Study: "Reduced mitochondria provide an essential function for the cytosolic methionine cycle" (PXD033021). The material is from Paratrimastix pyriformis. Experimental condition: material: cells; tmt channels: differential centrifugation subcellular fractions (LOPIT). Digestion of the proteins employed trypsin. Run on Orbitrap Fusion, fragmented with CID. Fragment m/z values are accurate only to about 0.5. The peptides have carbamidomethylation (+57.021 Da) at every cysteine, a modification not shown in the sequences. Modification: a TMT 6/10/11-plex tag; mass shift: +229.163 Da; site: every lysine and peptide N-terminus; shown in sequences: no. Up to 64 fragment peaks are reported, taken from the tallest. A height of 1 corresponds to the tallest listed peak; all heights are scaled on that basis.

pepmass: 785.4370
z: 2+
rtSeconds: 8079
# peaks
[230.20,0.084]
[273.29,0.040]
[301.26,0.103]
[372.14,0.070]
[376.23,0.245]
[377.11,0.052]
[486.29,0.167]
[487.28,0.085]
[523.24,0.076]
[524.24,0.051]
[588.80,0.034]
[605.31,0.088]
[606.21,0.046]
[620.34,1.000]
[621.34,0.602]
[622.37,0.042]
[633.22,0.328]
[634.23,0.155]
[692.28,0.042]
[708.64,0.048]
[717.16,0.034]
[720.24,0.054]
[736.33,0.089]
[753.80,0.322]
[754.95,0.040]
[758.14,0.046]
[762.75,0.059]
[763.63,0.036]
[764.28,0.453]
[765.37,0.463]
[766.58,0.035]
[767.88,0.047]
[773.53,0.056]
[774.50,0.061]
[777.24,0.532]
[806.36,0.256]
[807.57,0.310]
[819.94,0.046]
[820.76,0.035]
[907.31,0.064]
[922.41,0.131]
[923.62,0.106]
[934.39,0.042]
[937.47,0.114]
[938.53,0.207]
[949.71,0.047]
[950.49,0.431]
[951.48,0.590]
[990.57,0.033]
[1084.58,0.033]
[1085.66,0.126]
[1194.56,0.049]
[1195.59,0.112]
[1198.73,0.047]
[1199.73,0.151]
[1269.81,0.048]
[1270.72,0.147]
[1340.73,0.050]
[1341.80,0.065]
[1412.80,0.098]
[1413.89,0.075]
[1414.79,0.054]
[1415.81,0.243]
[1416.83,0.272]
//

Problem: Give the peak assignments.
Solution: 273.29 (a1), 301.26 (b1), 372.14 (b2), 376.23 (y1), 377.11 (y1 13C), 486.29 (b3), 523.24 (y2), 605.31 (a4), 620.34 (y3), 633.22 (b4), 634.23 (b4 13C), 736.33 (a5), 764.28 (b5), 777.24 (prec-NH3²⁺), 806.36 (y4), 922.41 (a6), 937.47 (y5), 950.49 (b6), 1084.58 (y6), 1194.56 (b8), 1198.73 (y7), 1269.81 (y8)

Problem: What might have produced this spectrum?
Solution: AANFMWPFK (confidence 99%)